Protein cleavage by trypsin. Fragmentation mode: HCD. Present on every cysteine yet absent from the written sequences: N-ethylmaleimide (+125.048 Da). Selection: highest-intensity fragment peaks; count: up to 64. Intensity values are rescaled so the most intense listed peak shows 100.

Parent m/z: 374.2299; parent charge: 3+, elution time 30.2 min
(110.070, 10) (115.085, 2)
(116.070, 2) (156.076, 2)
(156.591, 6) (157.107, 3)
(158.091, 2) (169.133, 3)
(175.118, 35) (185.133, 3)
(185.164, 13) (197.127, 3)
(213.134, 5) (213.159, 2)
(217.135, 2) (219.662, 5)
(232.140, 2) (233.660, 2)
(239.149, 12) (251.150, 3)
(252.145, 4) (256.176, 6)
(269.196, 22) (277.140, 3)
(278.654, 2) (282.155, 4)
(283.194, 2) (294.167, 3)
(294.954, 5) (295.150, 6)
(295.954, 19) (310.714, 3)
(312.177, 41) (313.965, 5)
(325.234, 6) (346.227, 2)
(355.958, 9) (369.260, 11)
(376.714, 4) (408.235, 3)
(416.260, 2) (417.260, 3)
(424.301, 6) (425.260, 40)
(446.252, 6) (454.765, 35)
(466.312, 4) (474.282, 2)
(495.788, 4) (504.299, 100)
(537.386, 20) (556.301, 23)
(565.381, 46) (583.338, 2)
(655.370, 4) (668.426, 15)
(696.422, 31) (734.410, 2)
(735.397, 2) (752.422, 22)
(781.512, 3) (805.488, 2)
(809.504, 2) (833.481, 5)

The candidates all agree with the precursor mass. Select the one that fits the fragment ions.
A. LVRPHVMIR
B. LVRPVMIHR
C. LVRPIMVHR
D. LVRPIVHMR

B.

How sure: confident, 99%
Assignments:
110.070 → imm. H
156.591 → y2++
157.107 → y1-H2O+
158.091 → y1-NH3+
169.133 → internal PV-CO
175.118 → y1+
185.133 → b3++
185.164 → a2+
197.127 → internal PV
213.134 → y3++
213.159 → b2+
233.660 → b4++
251.150 → internal IH
256.176 → internal VR
278.654 → y4++
283.194 → b5++
294.167 → y2-H2O+
295.150 → y2-NH3+
312.177 → y2+
369.260 → b3+
376.714 → y6++
408.235 → y3-NH3+
425.260 → y3+
446.252 → y7-NH3++
454.765 → y7++
466.312 → b4+
495.788 → y8-NH3++
504.299 → y8++
537.386 → a5+
556.301 → y4+
565.381 → b5+
655.370 → y5+
668.426 → a6+
696.422 → b6+
735.397 → y6-NH3+
752.422 → y6+
781.512 → a7+
809.504 → b7+